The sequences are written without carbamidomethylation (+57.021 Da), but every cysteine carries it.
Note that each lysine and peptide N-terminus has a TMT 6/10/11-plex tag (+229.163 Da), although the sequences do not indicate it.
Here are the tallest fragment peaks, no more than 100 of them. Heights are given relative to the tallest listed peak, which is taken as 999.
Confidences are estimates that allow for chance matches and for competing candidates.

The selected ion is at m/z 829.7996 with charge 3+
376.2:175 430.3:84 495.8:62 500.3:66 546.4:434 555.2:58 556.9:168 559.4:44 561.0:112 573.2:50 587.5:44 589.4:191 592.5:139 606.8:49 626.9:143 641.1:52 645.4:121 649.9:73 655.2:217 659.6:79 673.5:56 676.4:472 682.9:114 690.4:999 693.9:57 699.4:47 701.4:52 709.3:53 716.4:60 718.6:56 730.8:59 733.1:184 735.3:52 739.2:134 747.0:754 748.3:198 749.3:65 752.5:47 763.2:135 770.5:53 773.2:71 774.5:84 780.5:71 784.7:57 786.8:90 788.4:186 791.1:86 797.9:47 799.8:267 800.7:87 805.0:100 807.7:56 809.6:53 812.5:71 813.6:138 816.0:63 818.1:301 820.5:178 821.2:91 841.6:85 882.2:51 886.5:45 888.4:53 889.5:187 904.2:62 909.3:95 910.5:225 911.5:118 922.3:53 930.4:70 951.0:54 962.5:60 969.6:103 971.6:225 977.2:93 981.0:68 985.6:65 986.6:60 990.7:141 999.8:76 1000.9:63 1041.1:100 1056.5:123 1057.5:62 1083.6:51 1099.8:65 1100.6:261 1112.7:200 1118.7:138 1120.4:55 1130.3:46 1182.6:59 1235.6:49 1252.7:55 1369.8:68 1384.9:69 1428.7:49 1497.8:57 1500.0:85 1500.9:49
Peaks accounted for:
y1 +K 376.2
y3 +GL 546.4
y4 +V 645.4
y5 +E 774.5
y6 +N(+0.98) 889.5
y7 +T 990.7
y7(2+) 495.8
y8 +Q 1118.7
b2 +TV 430.3
b5 +LMN 788.4
b8 +PNI 1112.7
b8(2+) 556.9
b9(2+) +A 592.5
b11 +SV 1369.8
b12 +Q 1497.8
b18(2+) 1056.5
y8-H2O 1100.6
y14-H2O(2+) 841.6
b5-H2O 770.5
b10-H2O 1252.7
b10-H2O(2+) 626.9
b11-H2O(2+) 676.4
b13-H2O(2+) 791.1
b16(2+) or a7 971.6
Suggested sequence: TVLMNPNIASVQTN(+0.98)EVGLK
Estimated confidence: very high
Alternative assignments: none close
Chemical formula: C103[13C]8H189N25[15N]2O34S; Calculated monoisotopic mass: 2486.3820 Da; Neutral mass: 2486.377 Da; Residues whose order the peaks leave open: T1-V2, L3-N5, P6-I8, S10-V11, G17-L18

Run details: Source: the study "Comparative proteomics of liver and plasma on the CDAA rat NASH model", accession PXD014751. Organism: Rattus norvegicus. Experimental condition: strain: Han Wistar (RjHan:WI); time: 12 weeks on diet; diet: CDAA and CSAA animals mixed in one TMT plex. Enzymatic digestion was performed using trypsin. Setup: Orbitrap Fusion Lumos, CID. The fragment scans are low resolution (about ±0.5 m/z).